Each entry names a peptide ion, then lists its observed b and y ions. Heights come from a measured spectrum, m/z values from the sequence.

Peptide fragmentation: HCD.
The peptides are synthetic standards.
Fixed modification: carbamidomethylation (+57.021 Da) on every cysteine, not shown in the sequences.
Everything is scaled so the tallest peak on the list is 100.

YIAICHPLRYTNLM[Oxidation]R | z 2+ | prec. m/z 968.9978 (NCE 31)
175.119 : 3 [y1];
277.155 : 1 [b2];
348.192 : 2 [b3];
461.276 : 1 [b4];
590.319 : 1 [y9^2+];
621.307 : 1 [b5];
650.329 : 1 [y5];
751.882 : 1 [b12^2+];
758.365 : 1 [b6];
808.424 : 1 [b13^2+];
887.466 : 1 [y14^2+];
968.502 : 1 [b8];
969.493 : 100 [y7];
1124.603 : 1 [b9]

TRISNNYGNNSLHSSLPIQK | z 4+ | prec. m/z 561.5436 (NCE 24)
147.113 : 2 [y1];
229.640 : 1 [b4^2+];
243.158 : 2 [y4^2+];
258.156 : 3 [b2];
275.171 : 3 [y2];
286.661 : 1 [b5^2+];
299.700 : 1 [y5^2+];
343.683 : 11 [b6^2+];
371.240 : 2 [b3];
388.255 : 1 [y3];
425.214 : 8 [b7^2+];
446.577 : 1 [y12^3+];
453.725 : 1 [b8^2+];
455.261 : 2 [y8^2+];
458.272 : 2 [b4];
465.584 : 1 [y13^3+];
485.308 : 9 [y4];
511.803 : 2 [y9^2+];
519.939 : 6 [y14^3+];
555.319 : 5 [y10^2+];
557.953 : 1 [y15^3+];
572.315 : 10 [b5];
598.392 : 1 [y5];
612.341 : 11 [y11^2+];
619.306 : 1 [b17^3+];
669.362 : 19 [y12^2+];
685.424 : 1 [y6];
686.358 : 41 [b6];
697.873 : 100 [y13^2+];
772.456 : 3 [y7];
779.405 : 11 [y14^2+];
836.426 : 1 [y15^2+];
849.421 : 1 [b7];
909.515 : 3 [y8]

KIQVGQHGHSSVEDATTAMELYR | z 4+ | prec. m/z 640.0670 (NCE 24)
175.119 : 14 [y1];
338.182 : 18 [y2];
356.178 : 14 [y5^2+];
391.697 : 4 [y6^2+];
396.230 : 3 [b7^2+];
442.221 : 11 [y7^2+];
451.266 : 26 [y3];
463.241 : 7 [b13^3+];
492.745 : 7 [y8^2+];
501.583 : 27 [b14^3+];
525.262 : 32 [b15^3+];
558.945 : 16 [b16^3+];
580.302 : 62 [b11^2+];
580.309 : 62 [y4];
592.627 : 7 [b17^3+];
629.836 : 9 [b12^2+];
694.357 : 21 [b13^2+];
703.001 : 4 [b20^3+];
711.349 : 100 [y5];
751.871 : 45 [b14^2+];
782.387 : 65 [y6];
787.390 : 76 [b15^2+];
837.913 : 37 [b16^2+];
883.434 : 45 [y7];
888.437 : 13 [b17^2+];
923.956 : 19 [b18^2+];
984.482 : 10 [y8];
989.476 : 4 [b19^2+];
1053.997 : 4 [b20^2+]

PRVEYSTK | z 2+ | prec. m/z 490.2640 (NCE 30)
147.113 : 100 [y1];
248.160 : 53 [y2];
254.161 : 19 [b2];
323.171 : 3 [b5^2+];
335.193 : 20 [y3];
482.272 : 71 [b4];
498.256 : 20 [y4];
627.298 : 3 [y5];
645.336 : 51 [b5];
726.367 : 18 [y6];
833.415 : 65 [b7]

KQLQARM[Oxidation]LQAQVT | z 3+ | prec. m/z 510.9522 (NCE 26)
120.066 : 27 [y1];
219.134 : 13 [y2];
257.161 : 1 [b2];
347.193 : 1 [y3];
363.224 : 1 [b6^2+];
370.245 : 1 [b3];
436.742 : 1 [b7^2+];
493.284 : 6 [b8^2+];
557.313 : 30 [b9^2+];
569.341 : 2 [b5];
592.832 : 31 [b10^2+];
656.861 : 100 [b11^2+];
706.396 : 32 [b12^2+];
985.561 : 1 [b8];
1184.657 : 1 [b10]

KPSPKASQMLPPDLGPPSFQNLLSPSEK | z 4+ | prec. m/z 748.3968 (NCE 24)
147.113 : 12 [y1];
363.187 : 5 [y3];
387.224 : 3 [y7^2+];
410.240 : 14 [b4];
460.240 : 69 [y4];
508.275 : 4 [y9^2+];
516.613 : 4 [b15^3+];
534.797 : 13 [b10^2+];
547.272 : 77 [y5];
548.964 : 8 [b16^3+];
581.809 : 6 [y10^2+];
583.324 : 7 [b11^2+];
610.326 : 5 [b18^3+];
659.349 : 7 [b19^3+];
660.356 : 81 [y6];
673.851 : 5 [y12^2+];
689.363 : 25 [b13^2+];
702.035 : 12 [b20^3+];
722.378 : 71 [y13^2+];
740.049 : 21 [b21^3+];
745.905 : 13 [b14^2+];
750.888 : 7 [y14^2+];
773.440 : 19 [y7];
774.416 : 100 [b15^2+];
777.744 : 32 [b22^3+];
807.430 : 9 [y15^2+];
815.438 : 12 [b23^3+];
822.943 : 7 [b16^2+];
887.483 : 33 [y8];
914.985 : 10 [b18^2+];
922.477 : 9 [y26^3+];
988.519 : 8 [b19^2+];
1015.542 : 14 [y9];
1068.587 : 9 [b10];
1109.570 : 9 [b21^2+];
1162.610 : 9 [y10];
1346.695 : 14 [y12]

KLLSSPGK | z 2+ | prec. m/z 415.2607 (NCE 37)
147.113 : 60 [y1];
204.134 : 22 [y2];
242.186 : 6 [b2];
301.187 : 100 [y3];
388.219 : 19 [y4];
475.251 : 19 [y5];
529.334 : 6 [b5];
588.335 : 26 [y6];
683.409 : 3 [b7];
701.419 : 18 [y7]

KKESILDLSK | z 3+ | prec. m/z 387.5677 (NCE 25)
129.102 : 20 [b2^2+];
147.113 : 19 [y1];
174.118 : 2 [y3^2+];
193.624 : 1 [b3^2+];
231.632 : 4 [y4^2+];
234.145 : 51 [y2];
237.140 : 2 [b4^2+];
257.197 : 3 [b2];
288.174 : 34 [y5^2+];
293.682 : 12 [b5^2+];
344.716 : 1 [y6^2+];
347.229 : 44 [y3];
350.224 : 5 [b6^2+];
386.240 : 3 [b3];
388.232 : 9 [y7^2+];
407.737 : 9 [b7^2+];
462.256 : 100 [y4];
464.279 : 1 [b8^2+];
473.272 : 5 [b4];
507.795 : 1 [b9^2+];
516.800 : 5 [y9^2+];
575.340 : 61 [y5];
586.356 : 19 [b5];
688.424 : 1 [y6];
699.440 : 1 [b6];
775.456 : 1 [y7];
814.467 : 3 [b7];
904.499 : 1 [y8];
927.551 : 1 [b8]

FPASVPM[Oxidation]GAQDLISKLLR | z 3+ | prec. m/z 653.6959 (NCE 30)
175.119 : 3 [y1];
245.128 : 8 [b2];
265.195 : 1 [y4^2+];
288.203 : 1 [y2];
308.711 : 2 [y5^2+];
316.166 : 5 [b3];
365.253 : 1 [y6^2+];
401.287 : 3 [y3];
403.198 : 4 [b4];
421.795 : 4 [y7^2+];
479.308 : 1 [y8^2+];
502.266 : 7 [b5];
529.382 : 3 [y4];
543.338 : 1 [y9^2+];
578.856 : 1 [y10^2+];
599.319 : 1 [b6];
607.367 : 4 [y11^2+];
616.414 : 17 [y5];
680.884 : 4 [y12^2+];
729.411 : 100 [y13^2+];
746.354 : 1 [b7];
778.945 : 6 [y14^2+];
803.376 : 3 [b8];
822.461 : 8 [y15^2+];
836.442 : 1 [b16^2+];
842.582 : 5 [y7];
857.980 : 12 [y16^2+];
874.413 : 1 [b9];
906.506 : 3 [y17^2+];
957.609 : 6 [y8];
1085.668 : 5 [y9];
1117.498 : 4 [b11];
1156.705 : 1 [y10];
1213.726 : 5 [y11];
1230.582 : 1 [b12];
1360.762 : 1 [y12];
1457.814 : 2 [y13]

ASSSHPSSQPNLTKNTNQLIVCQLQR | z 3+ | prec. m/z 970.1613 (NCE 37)
159.076 : 11 [b2];
175.119 : 50 [y1];
303.178 : 11 [y2];
416.262 : 24 [y3];
470.199 : 82 [b5];
544.320 : 24 [y4];
704.351 : 66 [y5];
741.316 : 11 [b8];
803.419 : 85 [y6];
869.375 : 57 [b9];
916.503 : 100 [y7];
1020.555 : 15 [y17^2+];
1029.587 : 67 [y8];
1080.470 : 31 [b11];
1157.646 : 54 [y9];
1193.555 : 24 [b12];
1220.142 : 17 [y21^2+];
1271.689 : 37 [y10];
1294.602 : 13 [b13];
1372.737 : 53 [y11];
1486.779 : 57 [y12];
1614.874 : 25 [y13];
1715.922 : 16 [y14]